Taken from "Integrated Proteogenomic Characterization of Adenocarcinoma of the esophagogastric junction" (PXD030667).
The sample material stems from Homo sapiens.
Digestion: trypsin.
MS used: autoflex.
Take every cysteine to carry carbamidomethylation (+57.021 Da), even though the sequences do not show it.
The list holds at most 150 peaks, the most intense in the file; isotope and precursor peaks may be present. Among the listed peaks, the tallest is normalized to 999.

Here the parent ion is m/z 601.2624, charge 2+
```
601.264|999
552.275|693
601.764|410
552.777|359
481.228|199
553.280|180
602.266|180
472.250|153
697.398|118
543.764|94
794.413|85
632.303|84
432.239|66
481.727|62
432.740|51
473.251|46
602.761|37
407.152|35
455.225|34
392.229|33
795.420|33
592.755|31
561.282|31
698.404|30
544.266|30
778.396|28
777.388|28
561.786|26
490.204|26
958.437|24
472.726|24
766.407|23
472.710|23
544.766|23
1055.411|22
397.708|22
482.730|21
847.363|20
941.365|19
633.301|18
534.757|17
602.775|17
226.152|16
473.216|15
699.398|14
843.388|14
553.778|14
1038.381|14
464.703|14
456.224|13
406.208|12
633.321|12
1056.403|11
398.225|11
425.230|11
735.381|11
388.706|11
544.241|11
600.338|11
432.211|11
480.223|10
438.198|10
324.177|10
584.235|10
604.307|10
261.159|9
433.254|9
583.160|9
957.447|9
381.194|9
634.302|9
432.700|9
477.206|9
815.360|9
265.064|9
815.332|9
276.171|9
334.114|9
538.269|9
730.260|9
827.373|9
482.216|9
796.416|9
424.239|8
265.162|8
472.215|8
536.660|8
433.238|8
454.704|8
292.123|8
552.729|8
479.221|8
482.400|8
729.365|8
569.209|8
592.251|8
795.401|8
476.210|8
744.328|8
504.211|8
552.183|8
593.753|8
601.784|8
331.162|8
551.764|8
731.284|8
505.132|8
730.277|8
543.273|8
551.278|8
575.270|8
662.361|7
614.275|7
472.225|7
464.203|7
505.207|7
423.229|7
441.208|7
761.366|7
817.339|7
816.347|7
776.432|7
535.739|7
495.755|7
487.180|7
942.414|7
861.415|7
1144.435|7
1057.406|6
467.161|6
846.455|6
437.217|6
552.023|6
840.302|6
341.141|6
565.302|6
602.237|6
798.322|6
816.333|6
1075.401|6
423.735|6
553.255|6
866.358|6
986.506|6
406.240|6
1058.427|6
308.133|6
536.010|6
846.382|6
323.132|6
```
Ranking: {"[Gln->pyro-Glu]-QEPS[Phospho]PKPNNK": "99%"}
Molecular formula: C48H77N14O20P
Monoisotopic mass: 1200.5176 Da
Bonds covered: 6 of 9
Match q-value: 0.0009
Observed mass: 1200.510 Da
Order taken from the database: Q1-E2, P5-K6, P7-N8
Peaks accounted for: y(2) (261.159); y(4) (472.250); y(6) (697.398); y(7) 2+ (432.700); y(8) 2+ (481.228); b(4) (505.132); b(6) (730.277); b(8) (941.365); b(9) (1055.411); y(4)-NH3 (455.225); y(7)-H2O (846.382); y(7)-NH3 (847.363); y(8)-H3PO4 2+ (432.239); y(8)-H2O 2+ (472.225); y(8)-NH3 2+ (472.710); b(4)-H3PO4 (407.152); b(5)-H3PO4 (504.211); b(6)-H3PO4 (632.303); b(8)-H3PO4 (843.388); b(9)-H3PO4 (957.447); b(9)-NH3 (1038.381); b(9)-H3PO4 2+ (479.221); parent-H3PO4 2+ (552.275); parent-H2O 2+ (592.251); parent-NH3 2+ (592.755); parent 2+ (601.264); internal-PS[Phospho]PK (490.204); y(8)-H3PO4 2+ isotope (432.740); y(8)-H3PO4 2+ 2nd isotope (433.238); y(4)-NH3 isotope (456.224); y(8) 2+ isotope (481.727); parent-H3PO4 2+ isotope (552.777); parent-H3PO4 2+ 2nd isotope (553.280); parent-H3PO4 2+ 3rd isotope (553.778); parent 2+ isotope (601.764); parent 2+ 2nd isotope (602.266); b(6)-H3PO4 isotope (633.301); b(6)-H3PO4 2nd isotope (634.302); y(6) isotope (698.404)